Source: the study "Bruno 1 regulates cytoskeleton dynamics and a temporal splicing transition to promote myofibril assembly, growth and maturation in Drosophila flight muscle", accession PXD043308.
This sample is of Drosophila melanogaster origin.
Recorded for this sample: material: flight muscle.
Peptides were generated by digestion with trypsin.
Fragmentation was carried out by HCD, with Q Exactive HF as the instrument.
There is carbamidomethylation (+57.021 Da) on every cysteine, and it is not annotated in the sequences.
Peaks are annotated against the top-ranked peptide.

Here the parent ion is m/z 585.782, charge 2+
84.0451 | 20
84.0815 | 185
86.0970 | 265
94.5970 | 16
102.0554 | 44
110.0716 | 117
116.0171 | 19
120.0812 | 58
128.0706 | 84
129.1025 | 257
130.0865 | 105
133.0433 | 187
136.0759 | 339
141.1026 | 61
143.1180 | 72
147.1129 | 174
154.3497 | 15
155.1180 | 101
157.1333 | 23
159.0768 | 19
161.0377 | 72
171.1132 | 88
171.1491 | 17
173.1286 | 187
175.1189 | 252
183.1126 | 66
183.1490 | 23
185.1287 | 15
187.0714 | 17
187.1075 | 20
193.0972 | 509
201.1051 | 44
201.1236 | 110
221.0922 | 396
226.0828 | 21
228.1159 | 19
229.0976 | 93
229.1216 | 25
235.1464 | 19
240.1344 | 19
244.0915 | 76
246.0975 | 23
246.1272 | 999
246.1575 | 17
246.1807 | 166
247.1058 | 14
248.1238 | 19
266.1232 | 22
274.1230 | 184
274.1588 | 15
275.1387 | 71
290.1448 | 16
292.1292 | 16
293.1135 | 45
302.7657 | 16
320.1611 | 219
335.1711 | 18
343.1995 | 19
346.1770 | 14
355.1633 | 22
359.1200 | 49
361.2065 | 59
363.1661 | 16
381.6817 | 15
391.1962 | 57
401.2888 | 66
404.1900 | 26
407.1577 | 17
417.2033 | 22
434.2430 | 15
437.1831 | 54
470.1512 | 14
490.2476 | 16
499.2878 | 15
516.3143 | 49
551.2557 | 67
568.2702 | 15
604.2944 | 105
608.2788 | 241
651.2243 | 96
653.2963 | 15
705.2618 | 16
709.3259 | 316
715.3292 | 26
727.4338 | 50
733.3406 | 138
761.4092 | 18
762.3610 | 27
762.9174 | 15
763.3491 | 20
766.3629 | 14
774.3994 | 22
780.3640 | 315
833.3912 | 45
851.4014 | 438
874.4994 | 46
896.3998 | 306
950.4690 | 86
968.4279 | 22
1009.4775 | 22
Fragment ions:
120.0812	imm(F)
136.0759	imm(Y)
175.1189	y1
193.0972	a2
221.0922	b2
290.1448	y2
320.1611	b3
343.1995	internal-VAAT
355.1633	y6^2+
381.6817	y7-H2O^2+
391.1962	b4
404.1900	y3
417.2033	y8-H2O^2+
551.2557	y4
608.2788	y5
709.3259	y6
780.3640	y7
833.3912	y8-H2O
851.4014	y8
950.4690	y9
Peptide: GYVAATGFNDR
Match probability: 99%
Mods: none | Matched intensity: 38% | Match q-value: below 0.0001 | Stretches of unproven order: G1-Y2